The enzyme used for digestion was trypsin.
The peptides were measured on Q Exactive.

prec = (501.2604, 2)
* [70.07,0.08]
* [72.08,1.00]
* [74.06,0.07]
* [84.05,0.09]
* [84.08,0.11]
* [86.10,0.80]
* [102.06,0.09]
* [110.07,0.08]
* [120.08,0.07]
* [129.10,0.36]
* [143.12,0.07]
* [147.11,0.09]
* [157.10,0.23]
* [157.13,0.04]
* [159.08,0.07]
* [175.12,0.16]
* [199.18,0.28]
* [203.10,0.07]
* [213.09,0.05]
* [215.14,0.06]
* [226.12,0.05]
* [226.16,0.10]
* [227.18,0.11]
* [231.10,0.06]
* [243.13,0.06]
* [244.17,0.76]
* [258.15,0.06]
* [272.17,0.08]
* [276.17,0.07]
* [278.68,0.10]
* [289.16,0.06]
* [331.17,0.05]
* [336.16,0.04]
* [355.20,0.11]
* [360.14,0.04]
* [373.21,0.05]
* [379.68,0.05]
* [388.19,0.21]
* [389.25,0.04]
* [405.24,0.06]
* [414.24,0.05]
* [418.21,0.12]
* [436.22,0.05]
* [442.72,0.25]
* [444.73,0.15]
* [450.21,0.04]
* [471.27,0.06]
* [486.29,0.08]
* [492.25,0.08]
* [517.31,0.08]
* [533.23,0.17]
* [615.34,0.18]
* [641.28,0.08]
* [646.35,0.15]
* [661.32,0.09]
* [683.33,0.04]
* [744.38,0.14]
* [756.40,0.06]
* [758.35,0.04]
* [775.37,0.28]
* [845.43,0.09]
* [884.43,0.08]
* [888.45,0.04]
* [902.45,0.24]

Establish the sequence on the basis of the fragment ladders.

The precursor has m/z 501.2604 and charge 2+, which gives a neutral mass of 1000.506 Da.

y fragments, read from the C-terminus, starting with one water and one proton (19.018):
y1 147.11: +128.09 = K
y2 244.17: +97.06 = P
y3 373.21: +129.04 = E
y4 486.29: +113.08 = L/I
y5 615.34: +129.05 = E
y6 744.38: +129.04 = E
y7 845.43: +101.05 = T
y8 902.45: +57.02 = G
The whole peptide (MH+) lies 99.06 above the last y ion, matching V

b ions in order from the N-terminus, measured from a proton (1.007):
b 157.10: +156.09 = a gap, perhaps R, or G + V
b 258.15: +101.05 = T

Spectrum assigned to VGTEELEPK (calc. 1000.508 Da). Note that the steps do not separate L from I.

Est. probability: 99%
What each peak is: 147.11 (y1); 244.17 (y2); 373.21 (y3); 486.29 (y4); 615.34 (y5); 744.38 (y6); 845.43 (y7); 902.45 (y8); 157.10 (b2); 258.15 (b3); 226.16 (y2-H2O); 355.20 (y3-H2O); 884.43 (y8-H2O); 442.72 (y8-H2O^2); 129.10 (a2); 492.25 (p-H2O^2); 159.08 (GT internal); 203.10 (TE-CO internal); 213.09 (TE-H2O internal); 215.14 (EL-CO internal); 231.10 (TE internal); 243.13 (EL internal); 360.14 (TEE internal); 70.07 (imm. P); 72.08 (imm. V); 74.06 (imm. T); 84.05 (imm. E-H2O); 84.08 (imm. K-NH3); 86.10 (imm. L/I); 102.06 (imm. E)